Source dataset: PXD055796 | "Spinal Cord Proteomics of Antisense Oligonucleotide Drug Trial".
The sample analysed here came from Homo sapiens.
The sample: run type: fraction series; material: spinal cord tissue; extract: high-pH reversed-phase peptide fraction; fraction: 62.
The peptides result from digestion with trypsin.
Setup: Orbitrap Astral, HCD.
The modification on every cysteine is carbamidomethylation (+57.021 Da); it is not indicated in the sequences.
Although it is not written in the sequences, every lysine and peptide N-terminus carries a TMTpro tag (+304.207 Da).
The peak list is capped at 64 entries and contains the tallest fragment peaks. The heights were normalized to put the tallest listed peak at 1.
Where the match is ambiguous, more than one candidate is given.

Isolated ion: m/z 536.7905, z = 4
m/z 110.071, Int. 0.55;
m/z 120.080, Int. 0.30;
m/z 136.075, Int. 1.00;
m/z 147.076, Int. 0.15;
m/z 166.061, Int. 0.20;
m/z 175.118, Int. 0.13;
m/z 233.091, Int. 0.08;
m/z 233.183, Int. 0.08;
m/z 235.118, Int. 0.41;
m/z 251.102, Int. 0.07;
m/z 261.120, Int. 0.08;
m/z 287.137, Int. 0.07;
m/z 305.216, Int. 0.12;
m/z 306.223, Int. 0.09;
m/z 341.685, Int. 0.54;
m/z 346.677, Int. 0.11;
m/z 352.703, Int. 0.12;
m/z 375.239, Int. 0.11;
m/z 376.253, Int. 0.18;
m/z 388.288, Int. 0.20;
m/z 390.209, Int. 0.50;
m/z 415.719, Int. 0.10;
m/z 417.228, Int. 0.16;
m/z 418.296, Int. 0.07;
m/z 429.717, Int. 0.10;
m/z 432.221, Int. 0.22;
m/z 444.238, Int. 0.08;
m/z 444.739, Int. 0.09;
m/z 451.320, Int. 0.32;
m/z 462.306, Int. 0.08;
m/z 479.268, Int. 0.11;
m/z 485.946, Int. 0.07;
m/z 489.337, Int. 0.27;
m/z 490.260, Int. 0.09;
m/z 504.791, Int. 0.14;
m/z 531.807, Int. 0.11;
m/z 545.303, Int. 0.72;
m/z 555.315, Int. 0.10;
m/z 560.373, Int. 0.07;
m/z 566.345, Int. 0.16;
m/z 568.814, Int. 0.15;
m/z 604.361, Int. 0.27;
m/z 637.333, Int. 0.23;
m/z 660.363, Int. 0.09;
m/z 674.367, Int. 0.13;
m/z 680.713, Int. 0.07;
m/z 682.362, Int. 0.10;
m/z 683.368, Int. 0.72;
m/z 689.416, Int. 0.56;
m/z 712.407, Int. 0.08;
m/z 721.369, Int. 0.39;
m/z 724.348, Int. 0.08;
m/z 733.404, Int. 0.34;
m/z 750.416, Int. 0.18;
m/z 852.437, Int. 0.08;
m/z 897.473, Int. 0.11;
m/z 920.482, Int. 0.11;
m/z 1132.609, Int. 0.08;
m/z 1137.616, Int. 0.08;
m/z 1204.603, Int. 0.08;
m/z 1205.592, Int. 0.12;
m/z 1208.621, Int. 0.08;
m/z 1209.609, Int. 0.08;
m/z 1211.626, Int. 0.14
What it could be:
  RGETIFEIDPHLQER (prob. 0.99)
Modified residues: only the fixed ones | Molecular formula: C88[13C]7H151N25[15N]2O29 | Monoisotopic mass: 2143.1347 Da | Matched intensity: 35% | Bond coverage: 7 of 14 | Species: Homo sapiens
Matched peaks: {"immonium H": 110.071, "immonium F": 120.080, "y1": 175.118, "y2-NH3": 287.137, "whole tag": 305.216, "y5++": 341.685, "y6++": 390.209, "y3": 432.221, "b6++": 504.791, "y4": 545.303, "b9-H2O++": 674.367, "y5": 682.362, "b9++": 683.368, "b7": 1137.616}